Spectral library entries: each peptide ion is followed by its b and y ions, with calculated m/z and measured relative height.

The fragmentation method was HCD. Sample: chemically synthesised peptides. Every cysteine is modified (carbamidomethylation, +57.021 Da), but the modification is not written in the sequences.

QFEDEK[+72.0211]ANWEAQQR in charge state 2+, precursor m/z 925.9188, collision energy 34
175.119 [20] (y1)
276.134 [12] (b2)
303.178 [16] (y2)
405.177 [7] (b3)
431.236 [17] (y3)
502.273 [52] (y4)
520.204 [3] (b4)
631.316 [37] (y5)
649.246 [4] (b5)
817.395 [37] (y6)
931.438 [72] (y7)
1002.475 [100] (y8)
1202.591 [46] (y9)
1331.634 [25] (y10)
1446.661 [31] (y11)
1575.703 [28] (y12)
1722.772 [2] (y13)

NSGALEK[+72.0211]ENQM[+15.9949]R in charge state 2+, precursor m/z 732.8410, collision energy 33
175.119 [45] (y1)
202.082 [100] (b2)
259.104 [86] (b3)
322.154 [24] (y2)
330.141 [93] (b4)
443.225 [9] (b5)
447.211 [8] (y6++)
450.213 [12] (y3)
564.256 [48] (y4)
572.267 [6] (b6)
693.298 [58] (y5)
893.415 [76] (y6)
901.426 [7] (b8)
1022.457 [100] (y7)
1135.541 [64] (y8)
1206.578 [17] (y9)
1263.600 [21] (y10)

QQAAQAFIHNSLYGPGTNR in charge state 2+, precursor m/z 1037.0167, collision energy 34
175.119 [40] (y1)
257.124 [26] (b2)
328.162 [21] (b3)
399.199 [18] (b4)
527.257 [11] (b5)
544.284 [22] (y5)
601.305 [54] (y6)
764.369 [36] (y7)
765.378 [13] (b14++)
877.453 [15] (y8)
964.485 [33] (y9)
1078.528 [58] (y10)
1215.587 [100] (y11)
1328.671 [41] (y12)
1475.739 [40] (y13)
1529.750 [7] (b14)
1546.776 [31] (y14)
1674.835 [16] (y15)
1745.872 [12] (y16)
1816.909 [9] (y17)

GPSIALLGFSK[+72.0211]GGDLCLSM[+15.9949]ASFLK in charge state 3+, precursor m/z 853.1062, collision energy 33
147.113 [100] (y1)
155.081 [11] (b2)
204.136 [13] (y3++)
260.197 [63] (y2)
407.265 [27] (y3)
426.235 [28] (b5)
494.297 [96] (y4)
807.897 [38] (y14++)
823.416 [38] (b16++)
879.958 [14] (b17++)
923.474 [40] (b18++)
943.525 [20] (b10)
1645.825 [18] (b16)

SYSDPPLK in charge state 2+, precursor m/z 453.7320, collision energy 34
147.113 [7] (y1)
227.655 [1] (y4++)
251.103 [7] (b2)
260.197 [3] (y2)
338.135 [1] (b3)
357.250 [15] (y3)
454.302 [100] (y4)
569.329 [1] (y5)
656.361 [12] (y6)
819.425 [1] (y7)